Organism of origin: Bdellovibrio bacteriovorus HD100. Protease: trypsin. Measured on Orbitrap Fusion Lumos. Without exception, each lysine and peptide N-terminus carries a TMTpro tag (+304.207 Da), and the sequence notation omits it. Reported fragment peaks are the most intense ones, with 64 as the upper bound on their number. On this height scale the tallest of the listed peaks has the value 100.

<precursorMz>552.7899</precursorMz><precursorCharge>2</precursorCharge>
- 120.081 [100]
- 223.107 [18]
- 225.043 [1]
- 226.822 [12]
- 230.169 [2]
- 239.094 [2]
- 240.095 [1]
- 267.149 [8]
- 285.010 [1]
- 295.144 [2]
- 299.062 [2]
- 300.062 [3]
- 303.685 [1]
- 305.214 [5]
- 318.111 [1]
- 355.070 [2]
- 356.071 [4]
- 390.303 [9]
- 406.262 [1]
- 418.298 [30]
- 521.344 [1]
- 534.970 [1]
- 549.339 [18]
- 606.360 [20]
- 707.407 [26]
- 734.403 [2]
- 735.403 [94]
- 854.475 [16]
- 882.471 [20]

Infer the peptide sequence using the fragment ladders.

The 2+ precursor ion, m/z 552.7899, has neutral mass 1103.565 Da.

Here is the b series, read from the N-terminus and starting from a proton (1.007):
b1 418.298: +417.291 = L/I with the terminal +304.21
b2 549.339: +131.041 = M
b3 606.360: +57.021 = G
b4 735.403: +129.043 = E
b5 882.471: +147.068 = F
From the last b ion up to MH+ less water: 204.09 = a gap, perhaps F + G

Sequence with mass gaps: LMGEF[gap 204.09]. L is written for L/I.

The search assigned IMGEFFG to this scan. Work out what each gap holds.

204.09 Da is FG, whose residues add up to 204.090.
Peptide mass: 1103.565 Da (calculated).

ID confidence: 0.98
Explained peaks: 120.081: imm. F, 223.107: y2, 267.149: int(FF-CO), 295.144: int(FF), 305.214: intact tag, 318.111: int(MGE), 390.303: a1, 418.298: b1, 521.344: a2, 549.339: b2, 606.360: b3, 707.407: a4, 735.403: b4, 854.475: a5, 882.471: b5